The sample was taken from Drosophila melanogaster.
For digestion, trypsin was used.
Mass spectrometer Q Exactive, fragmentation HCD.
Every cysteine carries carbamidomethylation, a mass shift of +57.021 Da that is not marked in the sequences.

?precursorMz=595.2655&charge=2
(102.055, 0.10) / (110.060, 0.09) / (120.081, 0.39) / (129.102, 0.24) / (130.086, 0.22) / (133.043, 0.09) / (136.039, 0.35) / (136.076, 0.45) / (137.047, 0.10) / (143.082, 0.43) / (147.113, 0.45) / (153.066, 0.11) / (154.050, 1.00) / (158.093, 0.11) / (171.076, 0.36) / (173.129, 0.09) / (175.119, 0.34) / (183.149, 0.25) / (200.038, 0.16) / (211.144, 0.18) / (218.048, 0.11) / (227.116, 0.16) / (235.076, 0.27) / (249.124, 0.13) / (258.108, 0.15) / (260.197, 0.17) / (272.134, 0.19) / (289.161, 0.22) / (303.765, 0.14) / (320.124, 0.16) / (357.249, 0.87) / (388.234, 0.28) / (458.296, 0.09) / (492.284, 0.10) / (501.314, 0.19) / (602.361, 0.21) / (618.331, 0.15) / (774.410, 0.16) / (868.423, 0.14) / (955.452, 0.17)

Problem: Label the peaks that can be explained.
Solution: y1-H2O = 129.102 | y1-NH3 = 130.086 | Imm-C(cam) = 133.043 | Imm-Y = 136.076 | y1 = 147.113 | b2-CH4SO = 171.076 | b2 = 235.076 | b3-CH4SO = 258.108 | y2 = 260.197 | y3 = 357.249 | y4 = 458.296 | y5 = 618.331 | y7 = 868.423 | y8 = 955.452

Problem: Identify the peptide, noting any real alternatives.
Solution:
1. SM(ox)SSYCTPLK (0.99)

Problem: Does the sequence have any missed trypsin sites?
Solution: No missed sites.